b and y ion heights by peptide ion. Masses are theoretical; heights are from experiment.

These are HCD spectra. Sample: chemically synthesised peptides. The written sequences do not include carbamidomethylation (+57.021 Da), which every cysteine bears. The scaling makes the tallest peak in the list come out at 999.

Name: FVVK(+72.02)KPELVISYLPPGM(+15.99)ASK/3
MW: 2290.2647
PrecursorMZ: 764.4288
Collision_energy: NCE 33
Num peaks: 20
147.113 49 y1
234.145 17 y2
247.144 195 b2
303.649 24 y6(2+)
305.182 20 y3
346.213 40 b3
352.176 118 y7(2+)
507.305 47 b8(2+)
509.239 26 y5
546.329 67 b4
556.839 56 b9(2+)
606.292 153 y6
674.424 30 b5
703.344 999 y7
816.428 102 y8
900.519 28 b7
979.492 35 y9
1013.603 91 b8
1066.524 38 y10
1112.671 127 b9

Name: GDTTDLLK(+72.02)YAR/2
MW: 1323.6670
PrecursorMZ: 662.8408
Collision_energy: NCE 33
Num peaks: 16
173.056 159 b2
175.119 568 y1
246.156 218 y2
274.103 141 b3
409.219 520 y3
418.255 19 y6(2+)
490.178 40 b5
526.293 45 y8(2+)
603.262 72 b6
609.336 917 y4
716.346 23 b7
722.420 951 y5
835.504 713 y6
950.531 999 y7
1051.578 429 y8
1152.626 83 y9

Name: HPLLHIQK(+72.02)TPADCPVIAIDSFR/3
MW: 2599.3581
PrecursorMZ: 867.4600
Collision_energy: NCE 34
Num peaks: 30
175.119 349 y1
235.119 244 b2
299.677 40 b5(2+)
322.187 54 y2
348.203 39 b3
356.219 23 b6(2+)
409.219 460 y3
420.248 84 b7(2+)
461.287 184 b4
509.290 32 y9(2+)
520.306 176 b8(2+)
524.246 178 y4
570.830 106 b9(2+)
598.346 155 b5
619.356 26 b10(2+)
637.330 173 y5
708.367 514 y6
711.430 160 b6
712.388 63 b12(2+)
781.388 38 y14(2+)
821.452 571 y7
839.489 129 b7
840.930 248 b14(2+)
920.520 169 y8
1017.573 999 y9
1039.605 136 b8
1177.603 110 y10
1423.769 77 b12
1583.800 20 b13
1680.853 104 b14

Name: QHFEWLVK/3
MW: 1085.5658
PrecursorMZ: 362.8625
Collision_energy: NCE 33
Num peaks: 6
147.113 999 y1
246.181 490 y2
266.125 148 b2
359.265 226 y3
413.193 227 b3
545.345 41 y4

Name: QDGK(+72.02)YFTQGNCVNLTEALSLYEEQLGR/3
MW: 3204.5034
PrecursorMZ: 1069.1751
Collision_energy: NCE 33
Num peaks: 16
175.119 650 y1
232.140 267 y2
244.093 193 b2
301.114 151 b3
345.224 225 y3
473.283 193 y4
501.230 277 b4
602.326 288 y5
731.368 387 y6
811.362 269 b6
894.432 999 y7
1007.516 512 y8
1094.548 994 y9
1207.632 342 y10
1278.669 499 y11
1508.759 306 y13

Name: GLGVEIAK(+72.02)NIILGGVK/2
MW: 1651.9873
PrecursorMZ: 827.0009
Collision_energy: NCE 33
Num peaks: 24
147.113 129 y1
171.113 236 b2
228.134 527 b3
246.181 32 y2
303.203 58 y3
327.203 163 b4
360.224 382 y4
456.245 173 b5
473.308 442 y5
542.840 19 y10(2+)
569.329 44 b6
586.392 331 y6
640.366 23 b7
699.476 153 y7
813.519 486 y8
840.483 28 b8
954.525 25 b9
1013.635 598 y9
1067.609 40 b10
1084.672 999 y10
1180.694 30 b11
1197.757 554 y11
1326.799 607 y12
1482.889 70 y14

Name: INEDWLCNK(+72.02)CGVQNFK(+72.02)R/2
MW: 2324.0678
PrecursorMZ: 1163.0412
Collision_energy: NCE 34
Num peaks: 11
175.119 999 y1
228.134 430 b2
357.177 157 b3
375.235 386 y2
472.204 334 b4
522.303 335 y3
636.346 483 y4
658.283 321 b5
764.405 739 y5
863.473 242 y6
920.495 853 y7

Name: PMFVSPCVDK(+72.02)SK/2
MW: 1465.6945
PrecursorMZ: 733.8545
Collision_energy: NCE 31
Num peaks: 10
147.113 258 y1
229.101 999 b2
234.145 118 y2
376.169 674 b3
434.261 136 y3
475.237 260 b4
549.288 102 y4
562.269 106 b5
648.356 146 y5
1091.540 13 y9

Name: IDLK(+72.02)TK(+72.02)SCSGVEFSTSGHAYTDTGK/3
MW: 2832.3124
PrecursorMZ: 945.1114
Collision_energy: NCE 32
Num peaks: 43
147.113 363 y1
204.134 358 y2
229.118 999 b2
261.132 10 y5(2+)
305.182 945 y3
322.187 26 b5(2+)
342.202 336 b3
420.209 332 y4
446.712 187 y8(2+)
475.222 70 y9(2+)
518.738 14 y10(2+)
521.257 593 y5
542.318 328 b4
545.776 12 b8(2+)
569.262 33 y11(2+)
612.778 103 y12(2+)
643.366 331 b5
684.320 383 y6
686.312 93 y13(2+)
731.858 33 b12(2+)
750.834 86 y14(2+)
755.357 364 y7
800.368 163 y15(2+)
828.879 123 y16(2+)
843.482 111 b6
848.909 11 b14(2+)
872.395 154 y17(2+)
892.416 224 y8
942.948 32 b16(2+)
949.437 346 y9
995.926 34 y19(2+)
1036.469 353 y10
1039.989 27 b18(2+)
1095.984 11 y20(2+)
1137.517 323 y11
1157.039 33 b20(2+)
1224.549 723 y12
1246.566 13 y22(2+)
1371.618 248 y13
1500.660 250 y14
1599.729 57 y15
1656.750 129 y16
1743.782 36 y17

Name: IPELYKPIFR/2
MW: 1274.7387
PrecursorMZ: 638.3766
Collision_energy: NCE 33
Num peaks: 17
175.119 258 y1
211.144 116 b2
330.713 31 y5(2+)
340.187 456 b3
412.245 23 y6(2+)
435.271 20 y3
453.271 47 b4
468.787 132 y7(2+)
532.324 574 y4
581.835 999 y9(2+)
616.334 18 b5
660.419 315 y5
744.429 96 b6
823.482 528 y6
936.567 400 y7
1065.609 366 y8
1162.662 164 y9

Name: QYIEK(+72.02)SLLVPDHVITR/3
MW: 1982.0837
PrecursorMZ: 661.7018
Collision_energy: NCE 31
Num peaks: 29
175.119 92 y1
276.167 21 y2
292.129 115 b2
313.193 117 y5(2+)
367.690 4 b5(2+)
370.706 36 y6(2+)
389.251 77 y3
405.213 45 b3
419.233 448 y7(2+)
468.767 112 y8(2+)
488.319 86 y4
525.309 41 y9(2+)
534.256 21 b4
581.851 27 y10(2+)
625.367 302 y11(2+)
625.378 302 y5
725.425 40 y12(2+)
740.405 74 y6
789.946 15 y13(2+)
797.927 10 b13(2+)
821.404 23 b6
837.458 999 y7
934.488 12 b7
936.526 136 y8
1047.572 18 b8
1049.610 113 y9
1162.694 21 y10
1249.726 32 y11
1449.842 2 y12